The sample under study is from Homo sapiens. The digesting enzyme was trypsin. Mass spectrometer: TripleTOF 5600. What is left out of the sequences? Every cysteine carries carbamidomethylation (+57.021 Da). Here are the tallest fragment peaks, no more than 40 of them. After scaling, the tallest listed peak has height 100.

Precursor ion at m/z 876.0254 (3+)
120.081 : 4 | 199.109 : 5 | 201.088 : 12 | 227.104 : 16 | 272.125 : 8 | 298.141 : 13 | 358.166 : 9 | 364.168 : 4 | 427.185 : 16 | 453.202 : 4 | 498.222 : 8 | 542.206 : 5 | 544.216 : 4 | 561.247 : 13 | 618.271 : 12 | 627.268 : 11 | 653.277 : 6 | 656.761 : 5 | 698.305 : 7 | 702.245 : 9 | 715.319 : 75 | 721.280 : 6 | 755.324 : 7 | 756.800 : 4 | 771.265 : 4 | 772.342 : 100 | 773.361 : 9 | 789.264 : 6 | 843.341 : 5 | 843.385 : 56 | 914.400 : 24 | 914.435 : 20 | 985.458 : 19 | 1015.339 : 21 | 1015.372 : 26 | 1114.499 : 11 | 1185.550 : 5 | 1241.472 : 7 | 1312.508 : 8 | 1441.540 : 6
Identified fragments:
- y(4), 561.247
- y(5) +G, 618.271
- y(6) +P, 715.319
- y(6)(2+), 358.166
- y(7) +G, 772.342
- y(8) +A, 843.385
- y(9) +A, 914.435
- y(10) +A, 985.458
- y(11) +E, 1114.499
- y(12) +A, 1185.550
- b(4), 542.206
- b(5) +C, 702.245
- b(6) +S, 789.264
- b(8) +PE, 1015.372
- b(10) +PE, 1241.472
- b(11) +A, 1312.508
- b(12) +E, 1441.540
- y(4)-NH3, 544.216
- y(4)-H2O(2+), 272.125
- y(6)-NH3, 698.305
- y(7)-NH3, 755.324
- b(3)-H2O, 364.168
- b(6)-H2O, 771.265
- internal PE-CO, 199.109
- internal EA, 201.088
- internal PE, 227.104
- internal PEA, 298.141
- internal EPEA, 427.185
- internal PEPE, 453.202
- internal PEAEA, 498.222
- internal PEAEAE, 627.268
- imm. F, 120.081
Likeliest peptide: FSFCCSPEPEAEAEAAAGPGPCER
ID confidence: 99%
Chemical formula: C109H160N30O40S3
Precursor error: -1.0 ppm
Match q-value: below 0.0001
Species: Homo sapiens
Precursor neutral mass: 2625.054 Da
Order not fixed by the main ion series: F1-C4, P7-E8, P9-E10, P21-R24